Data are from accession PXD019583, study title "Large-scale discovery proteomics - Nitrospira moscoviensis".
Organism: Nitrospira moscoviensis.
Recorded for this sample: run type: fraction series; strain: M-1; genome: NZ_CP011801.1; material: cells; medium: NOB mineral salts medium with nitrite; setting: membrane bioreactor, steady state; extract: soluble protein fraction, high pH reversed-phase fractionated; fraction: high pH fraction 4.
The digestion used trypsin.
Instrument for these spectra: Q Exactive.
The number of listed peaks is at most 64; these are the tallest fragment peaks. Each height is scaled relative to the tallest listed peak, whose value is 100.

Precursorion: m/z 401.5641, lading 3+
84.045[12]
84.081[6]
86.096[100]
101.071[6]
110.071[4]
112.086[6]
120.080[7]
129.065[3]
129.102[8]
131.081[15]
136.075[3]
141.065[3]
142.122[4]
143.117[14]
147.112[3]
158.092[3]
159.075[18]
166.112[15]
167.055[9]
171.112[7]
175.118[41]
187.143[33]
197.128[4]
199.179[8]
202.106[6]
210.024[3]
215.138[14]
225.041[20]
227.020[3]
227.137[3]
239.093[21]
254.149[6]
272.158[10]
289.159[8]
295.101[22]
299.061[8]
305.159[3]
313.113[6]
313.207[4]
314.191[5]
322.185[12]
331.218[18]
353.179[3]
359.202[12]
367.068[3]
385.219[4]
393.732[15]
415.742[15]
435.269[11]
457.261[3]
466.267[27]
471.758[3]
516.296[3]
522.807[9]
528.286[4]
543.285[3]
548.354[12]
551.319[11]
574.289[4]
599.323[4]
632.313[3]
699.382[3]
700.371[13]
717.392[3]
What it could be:
1. TGLTITAVDRR | 0.99
Molecular formula: C50H91N17O17 | Theoretical neutral mass: 1201.6779 Da | Precursor error: -6.2 ppm | Matched intensity: 63% | Backbone bonds with an ion: 7 of 10 | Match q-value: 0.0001 | Observed mass: 1201.670 Da | Residues whose order the peaks leave open: T6-D9
Fragment ions: {"imm. L/I": 86.096, "imm. R-NH3": 112.086, "a2": 131.081, "b2-H2O": 141.065, "int(GL-CO)": 143.117, "y1-NH3": 158.092, "b2": 159.075, "y2^2": 166.112, "int(GL)": 171.112, "y1": 175.118, "int(LT-CO)": 187.143, "int(LT-H2O)": 197.128, "int(LT)": 215.138, "b3-H2O": 254.149, "b3": 272.158, "y2-H2O": 313.207, "y2-NH3": 314.191, "y2": 331.218, "y6^2": 359.202, "y7^2": 415.742, "y8-H2O^2": 457.261, "y8^2": 466.267, "y9^2": 522.807, "y4-NH3": 528.286, "y10^2": 551.319, "y5-NH3": 599.323, "y6-H2O": 699.382, "y6-NH3": 700.371, "y6": 717.392}